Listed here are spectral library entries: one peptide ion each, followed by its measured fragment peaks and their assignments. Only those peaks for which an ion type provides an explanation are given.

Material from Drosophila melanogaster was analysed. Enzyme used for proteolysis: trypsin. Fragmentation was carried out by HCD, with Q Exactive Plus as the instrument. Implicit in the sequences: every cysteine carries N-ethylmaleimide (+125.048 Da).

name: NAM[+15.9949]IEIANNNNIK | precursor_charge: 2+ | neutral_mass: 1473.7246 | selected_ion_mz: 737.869
# m/z Height ion
129.10 286 y1-18
130.09 103 y1-17
147.11 179 y1
158.09 127 a2
186.09 246 b2
219.08 114 AM[+15.9949] internal
233.13 241 M[+15.9949]I-28 internal
261.13 135 M[+15.9949]I internal
269.12 97 b3-64
315.11 80 b3-18
316.10 137 b3-17
333.12 974 b3
374.24 56 y3
390.17 154 M[+15.9949]IE internal
418.21 71 a4
446.21 187 b4
488.28 117 y4
503.26 64 M[+15.9949]IEI internal
511.25 63 b5-64
558.23 86 b5-17
575.25 266 b5
602.33 150 y5
613.33 51 y11-64^2
645.33 58 y11^2
688.33 69 b6
705.87 187 precursor-64^2
716.37 464 y6
770.38 63 y7-17
787.41 869 y7
883.46 63 y8-17
900.49 545 y8
1011.52 117 y9-18
1012.51 133 y9-17
1029.53 999 y9
1142.62 514 y10
1289.65 67 y11
$$$$
P(correct): 99%

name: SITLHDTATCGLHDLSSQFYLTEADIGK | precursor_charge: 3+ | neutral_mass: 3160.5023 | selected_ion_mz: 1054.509
# m/z Height ion
253.09 187 HD internal
284.16 364 b3-18
302.17 518 b3
317.22 565 y3
366.18 92 LHD internal
397.24 195 b4-18
432.25 268 y4
503.28 340 y5
524.32 228 a5
552.31 344 b5
632.33 242 y6
667.34 294 b6
733.37 522 y7
738.35 255 b13^2
768.39 115 b7
795.86 999 b14^2
839.42 208 b8
846.46 362 y8
852.41 551 b15^2
886.92 227 b16-18^2
895.92 339 b16^2
912.44 301 y16^2
930.43 114 b17-18^2
954.12 113 y25^3
987.80 393 y26^3
994.46 276 b18-18^2
1003.47 379 b18^2
1009.52 594 y9
1048.51 396 precursor-18^3
1068.00 104 b19-18^2
1077.00 536 b19^2
1111.52 89 y19^2
1156.59 503 y10
1158.53 430 b20^2
1162.04 101 y20^2
1197.57 151 y21^2
1215.08 279 b21^2
1225.55 115 b11
1248.09 268 y22^2
1256.59 116 b22-18^2
1265.60 108 b22^2
1267.62 99 y11-17
1284.65 166 y11
1297.10 88 y23-17^2
1305.61 516 y23^2
1321.62 120 b23-17^2
1338.63 396 b12
1365.64 185 b24^2
1371.68 462 y12
1374.13 658 y24^2
1414.15 92 b25-18^2
1423.15 378 b25^2
1430.68 115 y25^2
1458.71 646 y13
1571.79 312 y14
1686.82 354 y15
1823.88 99 y16
$$$$
P(correct): 99%

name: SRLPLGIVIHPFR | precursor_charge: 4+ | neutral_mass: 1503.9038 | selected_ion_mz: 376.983
# m/z Height ion
110.07 135 immonium H
143.12 227 LG-28 internal
171.11 158 LG internal
175.12 87 y1
179.12 37 b3^2
185.16 85 IV-28 internal
210.12 21 y3^2
213.16 30 IV internal
223.16 15 IH-28 internal
227.11 83 b2-17
227.64 141 b4^2
244.14 222 b2
251.15 56 IH internal
270.18 171 GIV internal
278.65 218 y4^2
284.20 15 LGI internal
312.70 12 b6^2
322.19 29 y2
329.23 107 a3
335.19 74 y5^2
350.22 45 VIH internal
357.22 999 b3
383.27 17 LGIV internal
384.73 168 y6^2
401.23 12 y3-18
402.21 33 y3-17
419.24 406 y3
441.27 30 y7^2
454.28 29 b4
469.78 174 y8^2
526.33 18 y9^2
539.37 26 a5
556.30 311 y4
567.36 30 b5
596.39 16 a6
624.38 79 b6
669.38 202 y5
768.45 138 y6
$$$$
P(correct): 99%